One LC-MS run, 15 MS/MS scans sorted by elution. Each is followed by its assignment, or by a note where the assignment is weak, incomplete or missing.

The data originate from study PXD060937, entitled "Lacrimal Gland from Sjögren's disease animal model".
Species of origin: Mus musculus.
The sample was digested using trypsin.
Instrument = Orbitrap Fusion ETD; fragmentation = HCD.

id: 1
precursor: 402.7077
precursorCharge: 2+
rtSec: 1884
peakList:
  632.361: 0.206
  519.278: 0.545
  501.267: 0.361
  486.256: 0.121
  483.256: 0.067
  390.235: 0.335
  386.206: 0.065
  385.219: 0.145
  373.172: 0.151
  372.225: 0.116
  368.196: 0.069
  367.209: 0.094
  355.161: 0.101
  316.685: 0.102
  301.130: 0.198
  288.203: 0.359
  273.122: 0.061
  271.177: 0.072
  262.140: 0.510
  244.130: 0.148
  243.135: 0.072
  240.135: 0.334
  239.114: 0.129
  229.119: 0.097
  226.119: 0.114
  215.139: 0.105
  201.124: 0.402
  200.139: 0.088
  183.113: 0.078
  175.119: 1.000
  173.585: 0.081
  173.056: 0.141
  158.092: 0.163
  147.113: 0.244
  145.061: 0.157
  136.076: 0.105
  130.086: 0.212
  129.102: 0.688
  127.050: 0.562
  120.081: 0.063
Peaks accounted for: y1+ +K at 147.113; y2+ +D at 262.140; y3+ +K at 390.235; y4+ +E at 519.278; y5+ +L at 632.361; y5++ at 316.685; b2+ +GD at 173.056; y1-H2O+ at 129.102; y1-NH3+ at 130.086; y2-H2O+ at 244.130; y3-H2O+ at 372.225; y4-H2O+ at 501.267; a2+ at 145.061; internal EKD-H2O at 355.161; internal EKD at 373.172; internal DLEK at 486.256
Best match: GDLEKDK
Certainty: confident
Precursor error: -2.0 ppm; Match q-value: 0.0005; Protein: Calreticulin (Calr, P14211); Residues the ladder does not order: G1-D2

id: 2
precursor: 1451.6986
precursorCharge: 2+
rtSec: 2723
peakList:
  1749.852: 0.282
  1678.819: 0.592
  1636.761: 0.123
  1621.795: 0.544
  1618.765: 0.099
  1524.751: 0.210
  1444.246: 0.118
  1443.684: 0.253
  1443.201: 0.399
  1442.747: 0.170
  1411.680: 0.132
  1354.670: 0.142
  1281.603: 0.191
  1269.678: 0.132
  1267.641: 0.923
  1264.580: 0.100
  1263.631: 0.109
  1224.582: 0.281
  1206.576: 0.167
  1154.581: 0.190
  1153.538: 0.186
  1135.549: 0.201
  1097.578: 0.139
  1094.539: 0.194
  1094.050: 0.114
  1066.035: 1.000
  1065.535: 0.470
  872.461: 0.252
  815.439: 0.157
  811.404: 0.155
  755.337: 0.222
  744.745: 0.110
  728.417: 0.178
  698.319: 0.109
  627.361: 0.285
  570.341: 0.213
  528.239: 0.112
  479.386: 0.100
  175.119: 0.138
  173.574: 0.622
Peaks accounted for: y1+ +R at 175.119; y5+ at 570.341; y6+ +G at 627.361; y7+ +T at 728.417; y8+ +S at 815.439; y9+ +G at 872.461; y11+ +PQ at 1097.578; y12+ +G at 1154.581; y13+ +P[+15.9949] at 1267.641; y14+ +S at 1354.670; y15+ +G at 1411.680; y16+ +P[+15.9949] at 1524.751; y17+ +P at 1621.795; y17++ at 811.404; y18+ +G at 1678.819; y19+ +A at 1749.852; y23++ at 1065.535; y24++ +G at 1094.050; b7+ at 528.239; b14+ at 1153.538; b15+ +A at 1224.582; b16+ +G at 1281.603; b9-H2O+ at 698.319; b10-H2O+ at 755.337; b14-H2O+ at 1135.549; b15-H2O+ at 1206.576; parent-NH3++ at 1443.201; y23++ isotope at 1066.035
Best match: GPTGSAGTSGPP[+15.9949]GLAGPP[+15.9949]GSP[+15.9949]GPQGSTGPQGIR
Certainty: leaning

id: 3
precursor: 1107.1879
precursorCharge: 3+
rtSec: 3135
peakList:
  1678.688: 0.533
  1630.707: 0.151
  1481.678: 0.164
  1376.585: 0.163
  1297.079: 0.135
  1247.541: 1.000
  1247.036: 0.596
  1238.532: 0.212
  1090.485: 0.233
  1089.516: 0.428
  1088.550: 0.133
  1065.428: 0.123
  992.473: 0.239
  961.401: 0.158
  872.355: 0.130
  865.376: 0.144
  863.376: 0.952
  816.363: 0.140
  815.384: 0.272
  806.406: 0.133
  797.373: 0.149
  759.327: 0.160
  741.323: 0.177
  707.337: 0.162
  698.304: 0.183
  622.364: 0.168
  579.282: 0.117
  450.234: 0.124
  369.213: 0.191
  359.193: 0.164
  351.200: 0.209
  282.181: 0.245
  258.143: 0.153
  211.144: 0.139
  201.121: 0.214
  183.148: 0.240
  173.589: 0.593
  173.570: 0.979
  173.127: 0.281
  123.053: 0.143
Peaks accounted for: y7+ at 863.376; y9+ +SD at 1065.428; y15+ at 1678.688; y24++ at 1247.036; b2+ +TV at 201.121; b3+ +G at 258.143; b4+ +T at 359.193; y24-NH3++ at 1238.532; a2+ at 173.127; internal PIA at 282.181; internal GTPI at 369.213; y24++ isotope at 1247.541
Best match: TVGTPIASVPGSTNTGTVPGSEKDSDPMETEEK via the M+1 peak
Certainty: tentative

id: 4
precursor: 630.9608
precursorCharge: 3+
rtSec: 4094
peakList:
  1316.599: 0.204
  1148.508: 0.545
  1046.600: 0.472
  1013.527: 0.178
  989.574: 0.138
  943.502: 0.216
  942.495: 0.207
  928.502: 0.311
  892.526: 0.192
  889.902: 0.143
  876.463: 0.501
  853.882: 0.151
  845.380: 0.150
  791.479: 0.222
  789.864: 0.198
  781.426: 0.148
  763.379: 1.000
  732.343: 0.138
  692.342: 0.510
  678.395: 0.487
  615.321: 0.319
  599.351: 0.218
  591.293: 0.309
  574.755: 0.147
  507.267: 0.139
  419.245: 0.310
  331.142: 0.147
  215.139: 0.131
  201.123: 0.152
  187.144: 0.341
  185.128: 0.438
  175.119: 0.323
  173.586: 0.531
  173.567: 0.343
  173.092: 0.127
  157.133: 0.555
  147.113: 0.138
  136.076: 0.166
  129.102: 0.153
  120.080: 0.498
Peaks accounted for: y1+ +K at 147.113; y11++ at 732.343; y13++ +EN at 853.882; b2+ +IA at 185.128; b11+ at 1316.599; y1-H2O+ at 129.102; y13-NH3++ at 845.380; a2+ at 157.133; immonium Y at 136.076
Best match: IAENN[+0.9840]DLLWMDYHQK
Certainty: doubtful
Lower-ranked matches: IAENNDLLWMDYHQ[+0.9840]K [doubtful]
The fragments leave the site open.

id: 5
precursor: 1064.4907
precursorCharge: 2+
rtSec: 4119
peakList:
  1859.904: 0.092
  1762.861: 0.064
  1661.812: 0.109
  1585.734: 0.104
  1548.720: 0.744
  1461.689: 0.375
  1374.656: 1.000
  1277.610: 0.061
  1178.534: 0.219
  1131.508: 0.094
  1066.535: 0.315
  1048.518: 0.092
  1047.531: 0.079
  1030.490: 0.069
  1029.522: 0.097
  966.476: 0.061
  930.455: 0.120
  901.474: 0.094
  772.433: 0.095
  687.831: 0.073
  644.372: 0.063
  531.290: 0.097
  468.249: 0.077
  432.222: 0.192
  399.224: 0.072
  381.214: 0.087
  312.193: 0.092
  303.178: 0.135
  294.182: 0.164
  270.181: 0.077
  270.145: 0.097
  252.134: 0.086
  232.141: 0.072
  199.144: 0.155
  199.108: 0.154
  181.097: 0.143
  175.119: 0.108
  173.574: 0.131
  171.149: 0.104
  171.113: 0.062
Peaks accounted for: y1+ +R at 175.119; y9+ at 1131.508
Best match: LVDESPENLTFYSEN[+0.9840]VDR
Certainty: doubtful

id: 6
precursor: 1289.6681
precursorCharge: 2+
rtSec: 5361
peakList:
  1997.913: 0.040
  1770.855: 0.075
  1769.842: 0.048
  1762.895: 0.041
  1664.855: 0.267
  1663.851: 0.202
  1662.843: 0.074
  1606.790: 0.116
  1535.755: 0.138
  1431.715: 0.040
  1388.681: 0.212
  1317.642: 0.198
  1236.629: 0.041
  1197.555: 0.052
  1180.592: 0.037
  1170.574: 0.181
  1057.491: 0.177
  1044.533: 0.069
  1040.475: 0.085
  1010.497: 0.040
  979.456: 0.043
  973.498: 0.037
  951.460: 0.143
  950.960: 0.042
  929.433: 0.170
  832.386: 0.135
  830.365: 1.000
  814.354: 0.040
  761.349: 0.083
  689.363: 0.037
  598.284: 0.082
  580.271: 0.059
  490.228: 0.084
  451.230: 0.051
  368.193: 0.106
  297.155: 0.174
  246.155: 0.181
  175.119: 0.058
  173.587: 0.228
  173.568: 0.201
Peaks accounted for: y1+ +R at 175.119; y2+ +A at 246.155; y12+ at 1236.629; y16+ at 1662.843; y16+ isotope at 1663.851; y16+ 2nd isotope at 1664.855
Best match: ELGAFGLQVPSELGGLGLSNTQYAR via the M+1 peak
Certainty: doubtful
Lower-ranked matches: ELGAFGLQVPSELGGLGLSN[+0.9840]TQYAR [doubtful]; ELGAFGLQVPSELGGLGLSNTQ[+0.9840]YAR [doubtful]

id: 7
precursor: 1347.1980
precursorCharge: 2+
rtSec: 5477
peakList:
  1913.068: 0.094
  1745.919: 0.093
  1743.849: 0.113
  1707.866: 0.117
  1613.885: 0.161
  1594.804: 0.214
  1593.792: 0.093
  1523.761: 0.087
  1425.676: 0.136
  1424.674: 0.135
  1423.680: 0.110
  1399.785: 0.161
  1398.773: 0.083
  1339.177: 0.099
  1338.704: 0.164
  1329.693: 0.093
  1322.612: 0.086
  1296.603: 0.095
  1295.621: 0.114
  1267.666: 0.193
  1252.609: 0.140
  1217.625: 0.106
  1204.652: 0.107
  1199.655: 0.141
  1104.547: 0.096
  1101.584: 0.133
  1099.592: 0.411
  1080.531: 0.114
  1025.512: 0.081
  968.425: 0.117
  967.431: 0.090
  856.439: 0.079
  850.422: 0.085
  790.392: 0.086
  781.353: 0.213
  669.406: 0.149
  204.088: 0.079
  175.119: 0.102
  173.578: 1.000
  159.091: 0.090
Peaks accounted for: y1+ +R at 175.119; y6+ at 669.406; y10+ at 1099.592; y13+ +SLV at 1398.773; b8+ at 781.353; b9+ +W at 967.431; b15+ at 1593.792; b17-H2O+ at 1743.849; immonium W at 159.091; y13+ isotope at 1399.785; b15+ isotope at 1594.804
Best match: LASADGEHWIDVSLVPAFDVLGQPR via the M+1 peak
Certainty: fairly confident
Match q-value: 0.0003; Protein: 2'-5'-oligoadenylate synthase 3 (Oas3, Q8VI93); Residues the ladder does not order: L1-H8, I10-V12, S13-V15, P16-D19, V20-P24

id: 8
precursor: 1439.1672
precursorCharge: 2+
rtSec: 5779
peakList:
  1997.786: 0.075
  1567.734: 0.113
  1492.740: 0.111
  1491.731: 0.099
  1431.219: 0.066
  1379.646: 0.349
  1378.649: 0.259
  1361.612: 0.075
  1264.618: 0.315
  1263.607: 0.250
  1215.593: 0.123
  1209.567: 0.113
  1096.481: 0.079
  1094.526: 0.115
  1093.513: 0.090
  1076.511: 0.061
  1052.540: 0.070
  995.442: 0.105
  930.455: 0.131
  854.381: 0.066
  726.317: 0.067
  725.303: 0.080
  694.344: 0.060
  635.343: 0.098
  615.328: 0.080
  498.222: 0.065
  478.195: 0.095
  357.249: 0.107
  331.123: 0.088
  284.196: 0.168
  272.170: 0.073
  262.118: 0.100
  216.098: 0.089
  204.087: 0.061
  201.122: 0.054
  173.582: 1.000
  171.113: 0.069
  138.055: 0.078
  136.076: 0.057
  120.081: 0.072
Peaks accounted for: y2+ +PR at 272.170; y5+ +QNT at 615.328; y7+ +WE at 930.455; y8+ +Y at 1093.513; y10+ +GI at 1263.607; y11+ +N[+0.9840] at 1378.649; y12+ +I at 1491.731; b2+ +FN at 262.118; b4+ +TD at 478.195; y11-NH3+ at 1361.612; internal PYTTC[+45.9877]L at 725.303; immonium F at 120.081; immonium Y at 136.076; y8+ isotope at 1094.526; y10+ isotope at 1264.618; y11+ isotope at 1379.646; y12+ isotope at 1492.740
Best match: FNTDIAPYTTC[+45.9877]LIN[+0.9840]GIYWEQNTPR
Certainty: fairly confident
Precursor error: +1.7 ppm; Protein: Alpha-aminoadipic semialdehyde synthase, mitochondrial (Aass, Q99K67); Residues the ladder does not order: F1-N2, T3-D4, I5-L12, G15-I16, W18-E19, Q20-T22, P23-R24

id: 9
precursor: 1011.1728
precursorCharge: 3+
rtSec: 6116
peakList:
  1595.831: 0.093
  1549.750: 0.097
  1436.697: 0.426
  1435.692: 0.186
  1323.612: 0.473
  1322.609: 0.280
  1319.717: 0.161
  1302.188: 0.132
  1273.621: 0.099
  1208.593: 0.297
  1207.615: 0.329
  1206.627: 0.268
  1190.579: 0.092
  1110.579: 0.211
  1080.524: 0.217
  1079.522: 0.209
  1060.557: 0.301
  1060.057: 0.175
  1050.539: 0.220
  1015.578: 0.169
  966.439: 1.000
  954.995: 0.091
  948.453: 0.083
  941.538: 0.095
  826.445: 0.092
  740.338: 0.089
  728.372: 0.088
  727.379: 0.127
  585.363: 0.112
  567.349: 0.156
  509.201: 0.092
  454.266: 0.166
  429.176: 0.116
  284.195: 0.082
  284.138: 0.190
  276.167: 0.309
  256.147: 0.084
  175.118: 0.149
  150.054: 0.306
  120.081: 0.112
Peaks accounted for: y1+ +R at 175.118; y5+ at 727.379; y6+ +V at 826.445; y8+ +SH at 1050.539; y10+ +GV at 1206.627; y11+ +L at 1319.717; y16++ at 954.995; y18++ +PI at 1060.057; y19++ +T at 1110.579; b4+ at 429.176; b13+ at 1436.697; b5-NH3+ at 509.201; immonium F at 120.081; y18++ isotope at 1060.557
Best match: AENNPWVTPIADQFQLGVSHVFEYIR via the M+1 peak
Certainty: fairly confident
Protein: Ras suppressor protein 1 (Rsu1, Q01730); Residues the ladder does not order: A1-N4, P5-V7, P9-I10, A11-Q13, F14-Q15, G17-V18, S19-H20, F22-I25

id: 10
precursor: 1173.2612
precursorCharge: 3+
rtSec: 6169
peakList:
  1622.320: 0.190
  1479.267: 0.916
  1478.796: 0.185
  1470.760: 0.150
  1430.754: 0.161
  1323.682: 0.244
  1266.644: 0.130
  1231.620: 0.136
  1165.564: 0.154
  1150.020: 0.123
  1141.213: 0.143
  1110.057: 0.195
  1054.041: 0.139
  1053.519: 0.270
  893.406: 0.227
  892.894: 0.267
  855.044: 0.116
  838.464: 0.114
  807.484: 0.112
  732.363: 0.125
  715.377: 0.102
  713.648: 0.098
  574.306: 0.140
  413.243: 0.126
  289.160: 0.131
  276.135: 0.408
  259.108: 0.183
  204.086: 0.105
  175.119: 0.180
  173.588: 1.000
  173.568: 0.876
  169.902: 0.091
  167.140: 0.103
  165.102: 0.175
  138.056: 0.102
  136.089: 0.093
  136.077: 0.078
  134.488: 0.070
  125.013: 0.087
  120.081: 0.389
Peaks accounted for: y1+ +R at 175.119; y18++ at 1053.519; y19++ +I at 1110.057; y22++ +ALE at 1266.644; y23++ +N at 1323.682; y25++ +TL at 1430.754; y26++ +P at 1479.267; b2+ +FQ at 276.135; y20-H2O++ at 1165.564; y26-NH3++ at 1470.760; b2-NH3+ at 259.108; internal N[+0.9840]ALL at 413.243; immonium F at 120.081; immonium Y at 136.077
Best match: FQLGDPTLNALEIWGAEYQESN[+0.9840]ALLLRPSDR
Certainty: tentative
Lower-ranked matches: FQLGDPTLNALEIWGAEYQ[+0.9840]ESNALLLRPSDR [doubtful]
The fragments leave the site open.
Protein: Phosphoribosylformylglycinamidine synthase (Pfas, Q5SUR0)

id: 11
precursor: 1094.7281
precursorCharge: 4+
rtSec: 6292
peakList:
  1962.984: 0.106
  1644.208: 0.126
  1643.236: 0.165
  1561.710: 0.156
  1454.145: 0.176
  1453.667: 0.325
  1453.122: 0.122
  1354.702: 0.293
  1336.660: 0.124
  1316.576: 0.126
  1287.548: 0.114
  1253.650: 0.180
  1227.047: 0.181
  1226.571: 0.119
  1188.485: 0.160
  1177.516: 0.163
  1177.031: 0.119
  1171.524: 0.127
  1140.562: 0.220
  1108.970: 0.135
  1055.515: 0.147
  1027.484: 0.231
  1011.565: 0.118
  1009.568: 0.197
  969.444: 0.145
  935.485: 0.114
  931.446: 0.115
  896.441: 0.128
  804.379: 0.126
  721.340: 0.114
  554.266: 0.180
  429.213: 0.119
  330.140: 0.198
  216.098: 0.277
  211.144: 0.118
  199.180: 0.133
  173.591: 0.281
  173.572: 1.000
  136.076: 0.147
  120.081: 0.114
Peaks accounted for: y4+ at 554.266; y10+ at 1188.485; y11+ +V at 1287.548; y31+++ at 1171.524; b2+ +SQ at 216.098; b3+ +N at 330.140; b4+ +V at 429.213; b20++ at 1108.970; immonium F at 120.081; immonium Y at 136.076
Best match: SQNVSMESEVYDTPENIVHGSGSQLFDHVAEC[+45.9877]LGDFMEK via the M+1 peak
Certainty: doubtful
Lower-ranked matches: SQNVSMESEVYDTPENIVHGSGSQ[+0.9840]LFDHVAEC[+45.9877]LGDFMEK [doubtful]; SQNVSMESEVYDTPEN[+0.9840]IVHGSGSQLFDHVAEC[+45.9877]LGDFMEK [doubtful]

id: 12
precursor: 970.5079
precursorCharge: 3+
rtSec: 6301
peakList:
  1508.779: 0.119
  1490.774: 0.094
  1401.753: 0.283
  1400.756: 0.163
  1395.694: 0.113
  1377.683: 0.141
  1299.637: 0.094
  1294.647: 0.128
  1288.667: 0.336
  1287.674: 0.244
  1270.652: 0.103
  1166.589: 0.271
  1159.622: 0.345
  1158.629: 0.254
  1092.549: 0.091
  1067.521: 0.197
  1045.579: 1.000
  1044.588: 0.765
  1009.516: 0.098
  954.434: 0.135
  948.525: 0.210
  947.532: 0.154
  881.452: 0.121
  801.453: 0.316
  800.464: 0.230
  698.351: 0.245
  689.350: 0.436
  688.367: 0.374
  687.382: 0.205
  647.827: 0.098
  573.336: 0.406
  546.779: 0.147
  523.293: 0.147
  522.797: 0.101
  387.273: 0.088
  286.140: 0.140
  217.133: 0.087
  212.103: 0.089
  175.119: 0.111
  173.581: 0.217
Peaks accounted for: y1+ +R at 175.119; y3+ +VI at 387.273; y5+ +GE at 573.336; y6+ +N at 687.382; y7+ +L at 800.464; y8+ +F at 947.532; y9+ +P at 1044.588; y9++ at 522.797; y10+ +N at 1158.629; y11+ +E at 1287.674; y12+ +I at 1400.756; b3+ +LGD at 286.140; b9+ at 954.434; b10+ +L at 1067.521; b11+ +V at 1166.589; b12+ +Q at 1294.647; b12++ at 647.827; b13+ +T at 1395.694; b13++ at 698.351; b14+ +I at 1508.779; y11-NH3+ at 1270.652; b13-H2O+ at 1377.683; b13-H2O++ at 689.350; b14-H2O+ at 1490.774; internal NP at 212.103; y11+ isotope at 1288.667; y12+ isotope at 1401.753
Best match: LGDPAEYAHLVQTIIENPFLNGEVIR via the M+1 peak
Certainty: tentative
Lower-ranked matches: LGDPAEYAHLVQTIIEN[+0.9840]PFLNGEVIR [doubtful]; LGDPAEYAHLVQTIIENPFLN[+0.9840]GEVIR [doubtful]
Protein: 3-hydroxyacyl-CoA dehydrogenase type-2 (Hsd17b10, O08756)

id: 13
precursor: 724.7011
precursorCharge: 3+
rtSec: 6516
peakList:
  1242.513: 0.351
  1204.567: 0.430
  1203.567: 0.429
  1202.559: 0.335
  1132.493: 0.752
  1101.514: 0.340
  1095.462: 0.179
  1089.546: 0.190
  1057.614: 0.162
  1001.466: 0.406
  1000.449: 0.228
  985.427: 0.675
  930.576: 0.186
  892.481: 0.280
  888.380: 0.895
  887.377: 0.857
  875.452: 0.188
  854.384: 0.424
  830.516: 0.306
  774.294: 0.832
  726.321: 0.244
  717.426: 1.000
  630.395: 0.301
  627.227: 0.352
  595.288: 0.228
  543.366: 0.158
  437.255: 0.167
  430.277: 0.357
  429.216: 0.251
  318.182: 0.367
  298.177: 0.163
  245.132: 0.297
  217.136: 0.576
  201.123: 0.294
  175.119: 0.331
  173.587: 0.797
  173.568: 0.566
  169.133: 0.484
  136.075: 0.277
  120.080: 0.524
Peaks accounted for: y1+ +R at 175.119; y4+ +ALA at 430.277; y5+ +L at 543.366; y6+ +S at 630.395; y7+ +S at 717.426; y8+ +L at 830.516; b10+ at 1242.513; b9-H2O+ at 1095.462
Best match: EC[+45.9877]EQILHDVEVLSSLALAR via the M+1 peak
Certainty: fairly confident
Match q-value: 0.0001; Protein: Alpha-mannosidase 2C1 (Man2c1, Q91W89); Residues the ladder does not order: E1-E10, A16-A18

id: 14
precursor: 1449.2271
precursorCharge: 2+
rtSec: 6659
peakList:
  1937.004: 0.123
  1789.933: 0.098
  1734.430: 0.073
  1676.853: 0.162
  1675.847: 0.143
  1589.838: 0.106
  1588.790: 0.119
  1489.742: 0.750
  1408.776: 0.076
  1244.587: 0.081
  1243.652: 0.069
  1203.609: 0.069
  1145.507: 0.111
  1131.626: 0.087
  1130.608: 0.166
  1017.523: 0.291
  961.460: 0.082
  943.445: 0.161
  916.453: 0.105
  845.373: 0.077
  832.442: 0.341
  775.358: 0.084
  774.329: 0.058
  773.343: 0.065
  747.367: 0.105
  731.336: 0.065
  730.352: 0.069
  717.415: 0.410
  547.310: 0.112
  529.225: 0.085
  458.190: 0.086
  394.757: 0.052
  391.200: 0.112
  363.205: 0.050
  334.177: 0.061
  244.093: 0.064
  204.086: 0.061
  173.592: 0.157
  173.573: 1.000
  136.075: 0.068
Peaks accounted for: y5+ at 547.310; y7+ +GI at 717.415; y15+ at 1589.838; y16+ +S at 1676.853; y17+ +L at 1789.933; y18+ +F at 1937.004; b3+ +GLY at 334.177; b4+ +G at 391.200; b7+ +INE at 747.367; b9+ +DV at 961.460; b7-NH3+ at 730.352; b8-NH3+ at 845.373; b9-H2O+ at 943.445; b11-H2O+ at 1203.609; a4+ at 363.205; internal NEDV at 458.190; immonium Y at 136.075
Best match: GLYGINEDVFLSVPC[+47.9847]ILGQNGISDVVK
Certainty: doubtful

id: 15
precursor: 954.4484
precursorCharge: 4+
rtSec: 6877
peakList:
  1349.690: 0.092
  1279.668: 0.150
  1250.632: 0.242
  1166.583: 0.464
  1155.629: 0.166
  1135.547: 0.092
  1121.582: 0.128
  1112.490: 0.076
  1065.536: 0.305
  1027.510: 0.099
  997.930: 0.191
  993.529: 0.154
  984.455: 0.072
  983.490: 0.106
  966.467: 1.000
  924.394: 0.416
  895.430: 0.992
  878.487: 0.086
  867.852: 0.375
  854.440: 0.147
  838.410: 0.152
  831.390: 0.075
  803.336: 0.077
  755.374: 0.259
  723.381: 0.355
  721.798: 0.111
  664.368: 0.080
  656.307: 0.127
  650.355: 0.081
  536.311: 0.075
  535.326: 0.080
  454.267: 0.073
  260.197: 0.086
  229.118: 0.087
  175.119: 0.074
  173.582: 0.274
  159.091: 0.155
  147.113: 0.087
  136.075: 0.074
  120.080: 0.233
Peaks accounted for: y1+ +K at 147.113; y2+ +L at 260.197; y4+ +EF at 536.311; y5+ +Q at 664.368; y8+ +DTL at 993.529; y9+ +Q at 1121.582; y10+ +E at 1250.632; y11+ +V at 1349.690; b9+ at 878.487; immonium F at 120.080; immonium Y at 136.075
Best match: ATPPQIVNGNHYC[+45.9877]GDYELFVEAVEQDTLQEFLK via the M+1 peak
Certainty: tentative
Lower-ranked matches: ATPPQIVN[+0.9840]GNHYC[+45.9877]GDYELFVEAVEQDTLQEFLK [doubtful]; ATPPQIVNGN[+0.9840]HYC[+45.9877]GDYELFVEAVEQDTLQEFLK [doubtful]
A deamidated peptide is hard to tell from a heavier isotope of the unmodified one.
Protein: SH3 domain-binding glutamic acid-rich-like protein 3 (Sh3bgrl3, Q91VW3)